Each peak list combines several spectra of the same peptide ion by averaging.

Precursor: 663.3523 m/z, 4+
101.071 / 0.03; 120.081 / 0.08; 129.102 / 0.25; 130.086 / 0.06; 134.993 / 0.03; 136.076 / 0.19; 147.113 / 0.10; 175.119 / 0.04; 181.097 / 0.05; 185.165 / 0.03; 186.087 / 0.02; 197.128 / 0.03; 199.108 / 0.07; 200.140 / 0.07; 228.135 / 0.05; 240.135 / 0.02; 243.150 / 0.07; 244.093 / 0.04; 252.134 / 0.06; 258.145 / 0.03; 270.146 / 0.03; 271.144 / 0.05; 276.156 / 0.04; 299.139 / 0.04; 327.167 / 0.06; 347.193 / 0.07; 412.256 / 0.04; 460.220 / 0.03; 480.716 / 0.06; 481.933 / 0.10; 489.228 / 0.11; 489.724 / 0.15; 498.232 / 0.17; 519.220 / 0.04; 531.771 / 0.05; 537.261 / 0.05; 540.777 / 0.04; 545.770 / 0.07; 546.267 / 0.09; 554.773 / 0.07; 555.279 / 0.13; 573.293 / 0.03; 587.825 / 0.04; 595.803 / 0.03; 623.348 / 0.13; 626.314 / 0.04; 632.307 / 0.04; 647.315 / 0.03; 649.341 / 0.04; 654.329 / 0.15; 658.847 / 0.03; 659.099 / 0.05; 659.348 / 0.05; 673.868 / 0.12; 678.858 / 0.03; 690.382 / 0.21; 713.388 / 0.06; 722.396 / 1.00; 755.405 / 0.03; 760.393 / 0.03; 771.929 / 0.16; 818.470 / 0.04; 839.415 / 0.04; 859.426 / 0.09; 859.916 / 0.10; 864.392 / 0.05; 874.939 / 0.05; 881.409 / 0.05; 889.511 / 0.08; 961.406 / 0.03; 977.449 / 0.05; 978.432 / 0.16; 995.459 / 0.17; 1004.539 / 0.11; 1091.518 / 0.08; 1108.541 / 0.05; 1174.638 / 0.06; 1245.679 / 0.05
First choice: QGYKPSGYNIVPTAGLDAKPFVAEK
Estimated confidence: 99%
Lower-ranked matches: none found
Chemical formula: C122H188N30O36
Matched peaks:
a1 101.071
F immonium 120.081
y1-H2O 129.102
y1-NH3 130.086
Y immonium 136.076
y1 147.113
PT-H2O internal 181.097
b2 186.087
VP internal 197.128
PT internal 199.108
AK internal 200.140
NI internal 228.135
PTA-H2O internal 252.134
y2-H2O 258.145
PTA internal 270.146
y2 276.156
PTAG internal 327.167
y3 347.193
b4-NH3 460.220
y14+++ 481.933
b9-H2O++ 489.228
b9-NH3++ 489.724
b9++ 498.232
PSGYN internal 519.220
b10-H2O++ 545.770
b10-NH3++ 546.267
b10++ 554.773
PTAGLD internal 555.279
y11++ 587.825
b11-NH3++ 595.803
y12++ 623.348
PSGYNI internal 632.307
prec-H2O++++ 658.847
prec-NH3++++ 659.099
prec-NH3++++ iso1 659.348
y13++ 673.868
y6 690.382
y14-H2O++ 713.388
y14++ 722.396
y15++ 771.929
y7 818.470
b8-NH3 864.392
b8 881.409
y8 889.511
b9-H2O 977.449
b9-NH3 978.432
b9 995.459
y9 1004.539
b10-NH3 1091.518
b10 1108.541
y11 1174.638
y12 1245.679

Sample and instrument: Source organism: Escherichia coli. Fragmentation mode: HCD.